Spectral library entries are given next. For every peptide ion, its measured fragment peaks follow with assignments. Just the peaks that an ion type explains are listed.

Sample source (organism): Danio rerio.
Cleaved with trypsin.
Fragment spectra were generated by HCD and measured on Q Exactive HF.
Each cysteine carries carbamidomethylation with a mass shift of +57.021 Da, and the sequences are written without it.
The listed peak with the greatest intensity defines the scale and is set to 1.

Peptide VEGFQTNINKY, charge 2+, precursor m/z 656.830
201.123,1.000 "a_2+"
229.118,0.652 "b_2+"
1084.546,0.520 "y_9+"
120.082,0.413 "immonium F"
136.076,0.355 "immonium Y"
752.390,0.335 "y_6+"
286.138,0.293 "b_3+"
424.221,0.206 "y_3+"
310.177,0.202 "y_2+"
243.143,0.175 "int NK"
1213.584,0.145 "y_10+"
651.347,0.134 "y_5+"
258.144,0.129 "a_3+"
862.439,0.129 "y_7-H2O+"
863.424,0.122 "y_7-NH3+"
1067.514,0.117 "y_9-NH3+"
880.454,0.102 "y_7+"
537.309,0.093 "y_4+"
182.083,0.070 "y_1+"
228.135,0.066 "int NI"
Estimated confidence: high, 99%